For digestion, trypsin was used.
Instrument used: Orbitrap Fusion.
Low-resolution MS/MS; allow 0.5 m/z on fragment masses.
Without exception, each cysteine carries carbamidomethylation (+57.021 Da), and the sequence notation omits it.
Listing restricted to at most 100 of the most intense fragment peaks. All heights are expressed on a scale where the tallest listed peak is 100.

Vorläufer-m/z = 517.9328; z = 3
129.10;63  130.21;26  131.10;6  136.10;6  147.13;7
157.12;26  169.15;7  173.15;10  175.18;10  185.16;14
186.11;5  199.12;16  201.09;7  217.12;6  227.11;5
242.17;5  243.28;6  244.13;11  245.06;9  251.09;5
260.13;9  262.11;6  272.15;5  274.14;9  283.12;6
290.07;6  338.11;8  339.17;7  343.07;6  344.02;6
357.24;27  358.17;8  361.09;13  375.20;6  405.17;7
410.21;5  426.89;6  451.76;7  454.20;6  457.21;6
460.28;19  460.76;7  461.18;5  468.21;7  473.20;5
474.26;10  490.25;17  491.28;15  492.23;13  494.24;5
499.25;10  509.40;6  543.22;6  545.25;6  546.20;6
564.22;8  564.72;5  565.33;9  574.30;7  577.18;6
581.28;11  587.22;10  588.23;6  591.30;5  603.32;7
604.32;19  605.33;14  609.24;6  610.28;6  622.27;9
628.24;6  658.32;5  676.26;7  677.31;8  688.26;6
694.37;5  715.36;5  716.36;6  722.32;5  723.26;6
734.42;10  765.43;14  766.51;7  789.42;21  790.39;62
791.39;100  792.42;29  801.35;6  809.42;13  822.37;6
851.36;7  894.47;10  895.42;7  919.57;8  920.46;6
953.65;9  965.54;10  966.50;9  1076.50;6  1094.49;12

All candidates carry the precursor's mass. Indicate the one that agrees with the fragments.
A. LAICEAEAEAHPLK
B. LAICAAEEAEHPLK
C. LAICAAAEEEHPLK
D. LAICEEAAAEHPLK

Candidate A.

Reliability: near certain, 99%
Peak assignments:
ion	m/z
y1-H2O	129.10
y1	147.13
a2	157.12
b2	185.16
y2	260.13
y3	357.24
y3 isotope	358.17
y5	565.33
b5	587.22
b6	658.32
y6-NH3	677.31
y7	765.43
y7 isotope	766.51
y8	894.47
y8 isotope	895.42
y9	965.54
y10	1094.49